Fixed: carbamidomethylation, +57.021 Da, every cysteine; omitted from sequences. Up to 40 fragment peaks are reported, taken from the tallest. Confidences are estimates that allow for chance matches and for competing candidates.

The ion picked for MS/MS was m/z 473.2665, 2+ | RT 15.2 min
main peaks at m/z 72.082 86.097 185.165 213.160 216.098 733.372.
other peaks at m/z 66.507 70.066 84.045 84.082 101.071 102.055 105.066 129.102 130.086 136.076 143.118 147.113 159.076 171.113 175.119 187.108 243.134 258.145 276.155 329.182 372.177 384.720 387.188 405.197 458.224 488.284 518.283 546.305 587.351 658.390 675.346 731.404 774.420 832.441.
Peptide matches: {"LVSQLEEK": "99%"}
Mass error: +0.6 ppm
Bonds covered: 6 of 7
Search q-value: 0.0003
Source protein: Tetratricopeptide repeat protein (MXAN_4870, Q1D2U5)
Residues: 716-723
Species: Myxococcus xanthus
Observed mass: 944.518 Da
Assigned peaks: 86.097 imm L/I, 185.165 a2+, 733.372 y6+, 72.082 imm V, 216.098 int. SQ, 213.160 b2+, 101.071 imm Q, 518.283 y4+, 276.155 y2+, 832.441 y7+, 187.108 int. VS, 329.182 int. SQL, 129.102 y1-H2O+, 387.188 y3-H2O+, 458.224 int. SQLE, 405.197 y3+, 258.145 y2-H2O+, 147.113 y1+, 84.045 imm E-H2O, 84.082 imm K-NH3, 243.134 int. LE, 372.177 int. LEE, 130.086 y1-NH3+, 102.055 imm E

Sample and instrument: Species of origin: Myxococcus xanthus DK 1622. Recorded for this sample: strain: DK1622 derivative. Digested with trypsin. Instrument | Q Exactive.